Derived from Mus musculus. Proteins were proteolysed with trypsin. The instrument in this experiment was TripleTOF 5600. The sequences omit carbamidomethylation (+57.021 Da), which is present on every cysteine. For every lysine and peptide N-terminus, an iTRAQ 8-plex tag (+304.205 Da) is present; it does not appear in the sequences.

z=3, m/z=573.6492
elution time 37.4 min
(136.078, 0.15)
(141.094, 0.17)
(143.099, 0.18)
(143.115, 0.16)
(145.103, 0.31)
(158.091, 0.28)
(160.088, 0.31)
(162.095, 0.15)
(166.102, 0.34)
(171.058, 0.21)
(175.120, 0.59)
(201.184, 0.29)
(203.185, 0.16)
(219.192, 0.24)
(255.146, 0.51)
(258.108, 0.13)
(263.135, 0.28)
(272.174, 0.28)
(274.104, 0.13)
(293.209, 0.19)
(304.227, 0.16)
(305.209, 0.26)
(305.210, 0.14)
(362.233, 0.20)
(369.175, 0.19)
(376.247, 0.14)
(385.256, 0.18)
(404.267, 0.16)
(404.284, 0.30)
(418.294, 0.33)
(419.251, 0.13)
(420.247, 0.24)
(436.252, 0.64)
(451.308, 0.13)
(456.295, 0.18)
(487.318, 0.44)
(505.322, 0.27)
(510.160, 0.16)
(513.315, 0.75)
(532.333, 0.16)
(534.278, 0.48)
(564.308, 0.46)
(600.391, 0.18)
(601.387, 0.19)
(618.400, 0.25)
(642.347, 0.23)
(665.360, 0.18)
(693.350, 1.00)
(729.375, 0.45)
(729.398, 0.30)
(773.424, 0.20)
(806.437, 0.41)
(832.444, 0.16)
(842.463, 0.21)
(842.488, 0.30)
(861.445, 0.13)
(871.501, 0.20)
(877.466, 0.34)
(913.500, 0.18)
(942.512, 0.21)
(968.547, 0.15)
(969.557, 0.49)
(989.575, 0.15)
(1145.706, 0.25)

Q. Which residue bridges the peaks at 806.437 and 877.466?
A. Gap 71.029: alanine (A), residue mass 71.037.

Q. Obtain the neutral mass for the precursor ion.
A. The value is 1717.926 Da, the product of (m/z − 1.00728) and 3.

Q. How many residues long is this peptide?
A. Its length is 13 residues.

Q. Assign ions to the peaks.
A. y1 +R at 175.120, y2 +P at 272.174, y3 +L at 385.256, y4 +A at 456.295, y5 +G at 513.315, y6 +E at 642.347, y7 +S at 729.398, y8 +L at 842.463, y9 +A at 913.500, b1 +M at 436.252, b2 +Q at 564.308, b3 +E at 693.350, b4 +L at 806.437, b5 +A at 877.466, y1-NH3 at 158.091, y2-NH3 at 255.146, a3 at 665.360, int EGA at 258.108, int SEG at 274.104, intact tag at 305.210

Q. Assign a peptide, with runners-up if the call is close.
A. MQELALSEGALPR
Est. probability: 99%